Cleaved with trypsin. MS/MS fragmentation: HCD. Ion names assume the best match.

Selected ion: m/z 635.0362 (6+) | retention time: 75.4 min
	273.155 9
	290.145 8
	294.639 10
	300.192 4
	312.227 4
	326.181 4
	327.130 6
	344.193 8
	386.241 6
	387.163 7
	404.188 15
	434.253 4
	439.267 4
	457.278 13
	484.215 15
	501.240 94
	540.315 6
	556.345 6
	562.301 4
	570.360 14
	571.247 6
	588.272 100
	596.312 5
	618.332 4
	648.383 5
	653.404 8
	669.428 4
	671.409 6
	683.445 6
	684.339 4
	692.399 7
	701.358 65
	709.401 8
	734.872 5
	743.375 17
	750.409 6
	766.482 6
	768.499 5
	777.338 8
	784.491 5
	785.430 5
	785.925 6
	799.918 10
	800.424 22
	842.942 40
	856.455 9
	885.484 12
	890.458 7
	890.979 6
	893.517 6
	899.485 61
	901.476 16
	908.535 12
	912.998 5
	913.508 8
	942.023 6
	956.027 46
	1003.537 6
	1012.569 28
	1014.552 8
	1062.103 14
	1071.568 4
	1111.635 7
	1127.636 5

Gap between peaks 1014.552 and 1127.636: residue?
The distance between the peaks is 113.084, which fits the residue mass of leucine or isoleucine (L/I), 113.084.

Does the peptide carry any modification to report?
No reportable modification.

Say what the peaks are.
y2 +DR = 290.145; y3 +N = 404.188; y4 +P = 501.240; y5 +S = 588.272; y5^2+ = 294.639; y6 +L = 701.358; y7 +V = 800.424; y8 +T = 901.476; y9 +L = 1014.552; y10 +I = 1127.636; b4 = 434.253; b6 +TI = 648.383; b8 +FL = 908.535; b12^2+ = 692.399; b14^2+ +DA = 785.430; b15^2+ +D = 842.942; b15^3+ = 562.301; b16^2+ +L = 899.485; b17^2+ +I = 956.027; b18^2+ +L = 1012.569; b19^2+ +V = 1062.103; b20^2+ +V = 1111.635; b25^3+ = 893.517; y3-NH3 = 387.163; y4-NH3 = 484.215; y5-NH3 = 571.247; b16-NH3^2+ = 890.979; internal-SGK = 273.155; internal-VLS = 300.192; internal-LVV = 312.227; internal-PND = 327.130; internal-SGKA = 344.193; internal-LSGK = 386.241; internal-PHTIFL = 709.401; b14^2+ M+1 = 785.925

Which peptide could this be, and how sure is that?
{"AKPHTIFLPQHIDADLILVVLSGKAILTVLSPNDR": "99%"}